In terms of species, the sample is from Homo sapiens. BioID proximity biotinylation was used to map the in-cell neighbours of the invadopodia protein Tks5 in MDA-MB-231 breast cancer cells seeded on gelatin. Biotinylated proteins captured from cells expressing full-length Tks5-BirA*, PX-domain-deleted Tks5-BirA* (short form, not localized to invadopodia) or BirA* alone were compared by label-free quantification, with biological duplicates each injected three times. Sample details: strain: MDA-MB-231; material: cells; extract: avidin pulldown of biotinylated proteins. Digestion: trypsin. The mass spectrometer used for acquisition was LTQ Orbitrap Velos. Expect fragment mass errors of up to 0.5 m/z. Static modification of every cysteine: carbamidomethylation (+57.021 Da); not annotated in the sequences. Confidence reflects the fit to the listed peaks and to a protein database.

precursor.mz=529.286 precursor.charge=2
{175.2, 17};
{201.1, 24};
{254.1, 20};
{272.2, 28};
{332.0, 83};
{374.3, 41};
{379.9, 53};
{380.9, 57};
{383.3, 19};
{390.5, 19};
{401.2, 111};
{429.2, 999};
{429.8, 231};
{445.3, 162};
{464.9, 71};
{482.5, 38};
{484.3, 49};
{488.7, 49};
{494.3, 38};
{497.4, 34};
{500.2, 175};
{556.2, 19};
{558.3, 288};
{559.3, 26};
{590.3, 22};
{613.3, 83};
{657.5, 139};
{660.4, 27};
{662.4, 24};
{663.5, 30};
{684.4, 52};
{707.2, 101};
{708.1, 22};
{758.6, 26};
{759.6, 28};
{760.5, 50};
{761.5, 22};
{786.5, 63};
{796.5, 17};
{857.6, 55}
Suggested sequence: [+26.0157]-SSAEVIAQAR
ID confidence: highly likely, 85%
Monoisotopic mass: 1056.5564 Da
Matched intensity: 67%
Bonds covered: 7 of 9
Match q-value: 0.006
Protein: Dihydropyrimidinase-related protein 2 (DPYSL2, Q16555)
Residues: 259-268
Protein's organism: Homo sapiens
Residues the ladder does not order: S1-S2, Q8-A9
Identified fragments:
{175.2, 17} y1;
{201.1, 24} b2;
{254.1, 20} b3-H2O;
{272.2, 28} b3;
{332.0, 83} ?;
{374.3, 41} y3;
{379.9, 53} ?;
{380.9, 57} ?;
{383.3, 19} b4-H2O;
{390.5, 19} ?;
{401.2, 111} b4;
{429.2, 999} y8++;
{429.8, 231} ?;
{445.3, 162} y4;
{464.9, 71} ?;
{482.5, 38} ?;
{484.3, 49} ?;
{488.7, 49} ?;
{494.3, 38} ?;
{497.4, 34} ?;
{500.2, 175} b5;
{556.2, 19} ?;
{558.3, 288} y5;
{559.3, 26} y5 iso1;
{590.3, 22} ?;
{613.3, 83} b6;
{657.5, 139} y6;
{660.4, 27} ?;
{662.4, 24} ?;
{663.5, 30} ?;
{684.4, 52} b7;
{707.2, 101} ?;
{708.1, 22} ?;
{758.6, 26} ?;
{759.6, 28} ?;
{760.5, 50} ?;
{761.5, 22} ?;
{786.5, 63} y7;
{796.5, 17} ?;
{857.6, 55} y8